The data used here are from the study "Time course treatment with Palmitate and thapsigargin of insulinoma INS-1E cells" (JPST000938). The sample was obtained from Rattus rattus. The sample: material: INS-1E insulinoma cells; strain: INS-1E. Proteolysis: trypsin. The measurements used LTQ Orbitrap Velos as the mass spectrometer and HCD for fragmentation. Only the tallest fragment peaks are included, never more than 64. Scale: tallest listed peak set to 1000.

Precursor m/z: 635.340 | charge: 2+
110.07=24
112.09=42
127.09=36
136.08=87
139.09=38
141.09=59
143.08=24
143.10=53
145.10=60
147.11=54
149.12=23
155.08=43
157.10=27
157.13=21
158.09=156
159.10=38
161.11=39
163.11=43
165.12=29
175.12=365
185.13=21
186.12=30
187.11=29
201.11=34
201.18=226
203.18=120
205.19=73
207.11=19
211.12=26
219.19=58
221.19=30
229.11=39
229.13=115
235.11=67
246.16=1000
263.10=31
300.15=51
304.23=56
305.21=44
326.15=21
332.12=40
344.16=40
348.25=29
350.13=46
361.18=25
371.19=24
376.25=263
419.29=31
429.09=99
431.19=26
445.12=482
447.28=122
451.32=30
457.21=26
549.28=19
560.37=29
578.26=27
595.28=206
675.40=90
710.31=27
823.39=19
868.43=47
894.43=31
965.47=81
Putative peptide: [+304.2054]-AALDFSDAR 0.99
PTMs: an iTRAQ 8-plex tag on the N-terminus | Elemental formula: C48[13C]7H88N15[15N]O18 | Intensity explained: 57% | Backbone bonds with an ion: 7 of 8 | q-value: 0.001 | Order taken from the database: F5-S6
Fragment matches:
  175.12 y1+
  246.16 y2+
  361.18 y3+
  595.28 y5+
  710.31 y6+
  823.39 y7+
  894.43 y8+
  376.25 b1+
  447.28 b2+
  560.37 b3+
  675.40 b4+
  158.09 y1-NH3+
  229.13 y2-NH3+
  344.16 y3-NH3+
  431.19 y4-NH3+
  578.26 y5-NH3+
  348.25 a1+
  419.29 a2+
  157.13 internal AL-CO
  185.13 internal AL
  207.11 internal FS-CO
  235.11 internal FS
  263.10 internal DF
  300.15 internal ALD
  332.12 internal DFS-H2O
  350.13 internal DFS
  112.09 Imm-R-NH3
  305.21 whole tag